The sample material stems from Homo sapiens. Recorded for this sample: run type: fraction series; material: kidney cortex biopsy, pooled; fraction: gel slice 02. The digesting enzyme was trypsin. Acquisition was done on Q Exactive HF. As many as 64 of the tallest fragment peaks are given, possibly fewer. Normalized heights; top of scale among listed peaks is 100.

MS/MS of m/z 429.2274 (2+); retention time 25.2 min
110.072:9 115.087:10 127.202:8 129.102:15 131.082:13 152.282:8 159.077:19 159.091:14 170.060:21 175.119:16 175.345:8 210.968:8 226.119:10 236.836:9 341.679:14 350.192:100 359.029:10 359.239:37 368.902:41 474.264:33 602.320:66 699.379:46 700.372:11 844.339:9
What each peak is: 175.119 (y1 +R), 359.239 (y3 +LA), 474.264 (y4 +D), 602.320 (y5 +Q), 699.379 (y6 +P), 350.192 (y6 2+), 159.077 (b2 +GT), 341.679 (y6-NH3 2+), 131.082 (a2), 226.119 (internal PQ)
Possible sequences:
1) GTPQDLAR: 99%
Formula: C35H60N12O13; Share of listed intensity explained: 66%; Bonds covered: 5 of 7; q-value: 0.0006; Neutral mass: 856.440 Da; Residues whose order the peaks leave open: G1-T2, L6-A7